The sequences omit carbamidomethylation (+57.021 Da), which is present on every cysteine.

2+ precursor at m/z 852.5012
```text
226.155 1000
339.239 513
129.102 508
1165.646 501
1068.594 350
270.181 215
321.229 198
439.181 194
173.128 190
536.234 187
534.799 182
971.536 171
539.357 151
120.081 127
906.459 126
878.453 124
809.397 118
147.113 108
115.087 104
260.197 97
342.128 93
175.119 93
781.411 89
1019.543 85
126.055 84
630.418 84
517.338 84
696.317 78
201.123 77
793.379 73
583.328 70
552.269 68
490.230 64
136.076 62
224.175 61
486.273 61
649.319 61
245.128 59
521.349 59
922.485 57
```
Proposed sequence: SIPKLPPPEDISGILK
How sure: 0.99
Also possible: nothing close
Modifications: none
Molecular formula: C79H134N18O23
Calculated mass: 1702.9869 Da
Identified fragments: y1 at 147.113, y2 at 260.197, y5 at 517.338, y6 at 630.418, y9 at 971.536, y9²⁺ at 486.273, y10 at 1068.594, y10²⁺ at 534.799, y11 at 1165.646, y11²⁺ at 583.328, b2 at 201.123, b5 at 539.357, y1-H2O at 129.102, b5-H2O at 521.349, a2 at 173.128, a3 at 270.181, internal-IPK at 339.239, internal-PED at 342.128, internal-PPED at 439.181, internal-PPPED at 536.234, internal-PPEDI at 552.269, internal-PPPEDI at 649.319

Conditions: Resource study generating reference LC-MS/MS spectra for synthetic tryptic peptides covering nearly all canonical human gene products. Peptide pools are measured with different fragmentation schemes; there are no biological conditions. Recorded for this sample: run type: standard. Fragmented by HCD. Sample: chemically synthesised peptides.